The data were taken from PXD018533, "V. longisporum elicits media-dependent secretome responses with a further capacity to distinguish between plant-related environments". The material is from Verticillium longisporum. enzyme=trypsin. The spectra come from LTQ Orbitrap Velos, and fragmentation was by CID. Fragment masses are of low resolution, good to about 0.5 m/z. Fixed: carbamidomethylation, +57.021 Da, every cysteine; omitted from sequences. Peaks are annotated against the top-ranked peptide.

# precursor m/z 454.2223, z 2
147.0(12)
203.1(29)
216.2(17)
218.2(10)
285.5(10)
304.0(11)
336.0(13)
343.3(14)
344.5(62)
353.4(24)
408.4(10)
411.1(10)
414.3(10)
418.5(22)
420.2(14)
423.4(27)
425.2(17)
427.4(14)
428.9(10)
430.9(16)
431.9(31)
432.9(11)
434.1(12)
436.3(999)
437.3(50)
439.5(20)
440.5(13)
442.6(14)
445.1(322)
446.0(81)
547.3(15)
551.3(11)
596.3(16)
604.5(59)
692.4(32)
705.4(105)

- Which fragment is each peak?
  203.1 is b2 | 344.5 is y7-H2O(2+) | 353.4 is y7(2+) | 445.1 is precursor-H2O(2+) | 604.5 is y6 | 705.4 is y7

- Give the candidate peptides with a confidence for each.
  DSTGESLAK (0.99)

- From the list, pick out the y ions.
  y6 and y7.

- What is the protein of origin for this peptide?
  DUF1996 domain-containing protein (BN1708_014261, A0A0G4LVM4), residues 168 to 176; the same sequence is also encoded elsewhere (other genes: 2).